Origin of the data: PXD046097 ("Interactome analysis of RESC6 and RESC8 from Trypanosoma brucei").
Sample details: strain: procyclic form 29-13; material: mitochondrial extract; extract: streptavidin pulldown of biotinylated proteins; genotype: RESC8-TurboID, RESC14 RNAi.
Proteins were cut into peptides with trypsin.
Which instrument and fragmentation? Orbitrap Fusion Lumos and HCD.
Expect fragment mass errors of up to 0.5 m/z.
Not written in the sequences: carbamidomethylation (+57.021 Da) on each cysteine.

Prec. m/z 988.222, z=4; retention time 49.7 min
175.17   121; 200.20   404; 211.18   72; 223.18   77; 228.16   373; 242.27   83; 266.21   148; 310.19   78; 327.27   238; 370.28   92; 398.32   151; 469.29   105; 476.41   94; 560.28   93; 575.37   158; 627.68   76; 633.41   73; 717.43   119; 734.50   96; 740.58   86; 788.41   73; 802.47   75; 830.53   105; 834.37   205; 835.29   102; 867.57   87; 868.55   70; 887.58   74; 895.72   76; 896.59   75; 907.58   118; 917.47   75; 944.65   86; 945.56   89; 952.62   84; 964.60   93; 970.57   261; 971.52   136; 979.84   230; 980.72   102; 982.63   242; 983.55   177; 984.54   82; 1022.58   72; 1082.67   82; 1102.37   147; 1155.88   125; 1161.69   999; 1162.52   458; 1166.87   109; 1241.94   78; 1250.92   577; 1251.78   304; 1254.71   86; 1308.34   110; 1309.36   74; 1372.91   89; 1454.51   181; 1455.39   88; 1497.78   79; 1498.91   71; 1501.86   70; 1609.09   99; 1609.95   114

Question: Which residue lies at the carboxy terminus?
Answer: It is arginine (R).

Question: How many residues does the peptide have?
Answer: 36 amino acid residues.

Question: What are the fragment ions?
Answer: 175.17 [y1 +R] | 266.21 [y4 2+ +EVK] | 830.53 [y7 +EAV] | 945.56 [y8 +D] | 1082.67 [y9 +H] | 1254.71 [y11 +TA] | 1497.78 [y13 +QD] | 964.60 [y17 2+] | 1102.37 [y19 2+ +CD] | 1166.87 [y20 2+ +E] | 1250.92 [y22 2+ +PA] | 834.37 [y22 3+] | 1308.34 [y23 2+ +D] | 1372.91 [y24 2+ +E] | 1454.51 [y25 2+ +Y] | 1609.09 [y28 2+ +PLV] | 1161.69 [y31 3+ +PPA] | 228.16 [b2 +NI] | 327.27 [b3 +V] | 398.32 [b4 +A] | 469.29 [b5 +A] | 734.50 [b8 +PPA] | 944.65 [b10 +PL] | 211.18 [b2-NH3] | 310.19 [b3-NH3] | 717.43 [b8-NH3] | 200.20 [a2] | 370.28 [a4] | 1498.91 [y13 13C]

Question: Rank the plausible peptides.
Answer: NIVAAPPAPLVYEDPAECDDSEVQDTAHDEAVEVKR (high)